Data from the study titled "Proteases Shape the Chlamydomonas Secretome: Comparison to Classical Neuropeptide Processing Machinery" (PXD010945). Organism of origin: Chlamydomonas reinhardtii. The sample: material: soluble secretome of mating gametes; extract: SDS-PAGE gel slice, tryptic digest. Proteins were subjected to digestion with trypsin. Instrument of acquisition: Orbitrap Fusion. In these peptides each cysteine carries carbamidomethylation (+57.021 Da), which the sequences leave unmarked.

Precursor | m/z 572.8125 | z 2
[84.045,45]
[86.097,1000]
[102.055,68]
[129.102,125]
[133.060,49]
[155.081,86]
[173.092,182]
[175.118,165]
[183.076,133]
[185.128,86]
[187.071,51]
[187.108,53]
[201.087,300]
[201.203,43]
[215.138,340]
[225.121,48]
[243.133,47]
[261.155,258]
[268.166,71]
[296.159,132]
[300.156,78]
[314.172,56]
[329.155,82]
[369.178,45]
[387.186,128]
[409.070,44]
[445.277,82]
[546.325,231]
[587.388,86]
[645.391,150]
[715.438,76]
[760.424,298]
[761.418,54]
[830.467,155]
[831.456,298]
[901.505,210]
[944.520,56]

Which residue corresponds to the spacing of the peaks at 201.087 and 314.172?
Here the gap is 113.085, a match for leucine or isoleucine (L/I) with its residue mass of 113.084.

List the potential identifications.
EALADVTAINK
Conf.: confident
Also possible: none close

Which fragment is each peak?
y2 (261.155); y4 (445.277); y5 (546.325); y6 (645.391); y7 (760.424); y8 (831.456); b2 (201.087); b3 (314.172); y1-H2O (129.102); b2-H2O (183.076); b3-H2O (296.159); a1 (102.055); a2 (173.092); int. AL (185.128); int. AD (187.071); int. LAD (300.156); int. ADVT (387.186); imm(E-H2O) (84.045); imm(L/I) (86.097)

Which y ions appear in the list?
y2, y4, y5, y6, y7 and y8.

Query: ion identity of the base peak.
The ion imm(L/I) accounts for m/z 86.097: the immonium ion of leucine or isoleucine.